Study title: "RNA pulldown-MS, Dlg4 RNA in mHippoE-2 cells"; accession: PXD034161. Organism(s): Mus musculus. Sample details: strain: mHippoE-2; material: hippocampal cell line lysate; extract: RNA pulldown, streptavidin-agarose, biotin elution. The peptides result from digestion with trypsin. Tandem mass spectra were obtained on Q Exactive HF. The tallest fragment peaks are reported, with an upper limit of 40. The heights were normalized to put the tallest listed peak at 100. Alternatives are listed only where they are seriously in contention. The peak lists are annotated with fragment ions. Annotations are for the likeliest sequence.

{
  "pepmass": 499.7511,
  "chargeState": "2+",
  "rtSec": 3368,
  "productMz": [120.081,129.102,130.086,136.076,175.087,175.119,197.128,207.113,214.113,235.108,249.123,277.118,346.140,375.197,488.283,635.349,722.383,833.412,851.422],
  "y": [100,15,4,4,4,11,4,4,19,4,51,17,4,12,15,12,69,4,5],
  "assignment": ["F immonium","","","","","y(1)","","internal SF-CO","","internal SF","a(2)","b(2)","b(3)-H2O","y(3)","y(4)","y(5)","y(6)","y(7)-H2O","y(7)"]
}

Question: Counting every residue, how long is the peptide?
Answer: It has 8 residues.

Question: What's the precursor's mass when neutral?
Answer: In daltons, 997.488, from (m/z − 1.00728) × 2.

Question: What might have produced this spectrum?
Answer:
1) FESFLAER (confidence 0.99)

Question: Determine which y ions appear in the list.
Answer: y1, y3, y4, y5, y6 and y7.

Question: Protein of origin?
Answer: Putative helicase MOV-10 (Mov10, P23249), residues 17 to 24.

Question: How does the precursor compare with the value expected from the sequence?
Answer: The error is +0.8 ppm relative to the theoretical m/z of 499.7507.